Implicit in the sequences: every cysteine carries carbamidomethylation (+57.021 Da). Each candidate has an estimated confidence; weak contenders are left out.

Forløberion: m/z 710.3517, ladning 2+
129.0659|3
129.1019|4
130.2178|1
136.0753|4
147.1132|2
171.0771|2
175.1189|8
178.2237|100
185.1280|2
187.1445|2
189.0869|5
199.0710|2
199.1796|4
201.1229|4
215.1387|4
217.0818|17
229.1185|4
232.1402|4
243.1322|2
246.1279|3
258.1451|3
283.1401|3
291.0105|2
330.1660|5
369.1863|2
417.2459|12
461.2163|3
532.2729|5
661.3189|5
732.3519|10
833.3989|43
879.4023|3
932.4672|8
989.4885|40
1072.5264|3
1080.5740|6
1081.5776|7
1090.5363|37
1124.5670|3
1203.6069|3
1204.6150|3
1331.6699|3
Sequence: TDITGVTAEDLER
Chance of being right: 99%
Elemental formula: C58H98N16O25 | Precursor error: -0.0 ppm | Bond coverage: 10 of 12 | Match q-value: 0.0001 | Order taken from the database: T1-D2, L11-E12
Identified fragments:
* 175.12 = y1
* 187.14 = IT-CO internal
* 189.09 = a2
* 199.07 = b2-H2O
* 201.12 = VT internal
* 215.14 = IT internal
* 217.08 = b2
* 229.12 = DI internal
* 243.13 = LE internal
* 258.15 = TGV internal
* 330.17 = b3
* 417.25 = y3
* 532.27 = y4
* 661.32 = y5
* 732.35 = y6
* 833.40 = y7
* 932.47 = y8
* 989.49 = y9
* 1072.53 = y10-H2O
* 1090.54 = y10

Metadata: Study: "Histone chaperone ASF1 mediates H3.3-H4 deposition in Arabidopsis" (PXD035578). The sample was taken from Arabidopsis thaliana. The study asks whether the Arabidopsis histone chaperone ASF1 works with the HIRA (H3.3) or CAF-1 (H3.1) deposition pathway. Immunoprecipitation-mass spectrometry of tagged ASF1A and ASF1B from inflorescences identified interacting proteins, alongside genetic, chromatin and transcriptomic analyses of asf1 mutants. The sample: strain: Col-0; method: IP-MS, 140 min gradient, Orbitrap. Proteolysis was carried out with trypsin. Acquired with HCD fragmentation.